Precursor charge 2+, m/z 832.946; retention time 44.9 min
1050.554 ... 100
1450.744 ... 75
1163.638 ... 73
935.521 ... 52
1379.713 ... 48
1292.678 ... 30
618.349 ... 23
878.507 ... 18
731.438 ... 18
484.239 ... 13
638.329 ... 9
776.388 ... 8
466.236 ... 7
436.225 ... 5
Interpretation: ITASELDGFLTELQK
How sure: 99%
Also possible: nothing close
PTMs: none
Calculated mass: 1663.8669 Da
Share of listed intensity explained: 96%
Cleavages seen: 9 of 14
Measured neutral mass: 1663.877 Da
Assignments: 484.239 b5-H2O+ | 618.349 y5+ | 638.329 y11-NH3++ | 731.438 y6+ | 878.507 y7+ | 935.521 y8+ | 1050.554 y9+ | 1163.638 y10+ | 1292.678 y11+ | 1379.713 y12+ | 1450.744 y13+

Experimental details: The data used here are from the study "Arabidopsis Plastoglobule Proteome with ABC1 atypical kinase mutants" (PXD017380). Sample: Arabidopsis thaliana. Conditions of this sample: strain: Col-0; time: 2.5 weeks growth; medium: soil, 16 hour photoperiod. Proteins were proteolysed with trypsin. Note that the instrument was Q Exactive.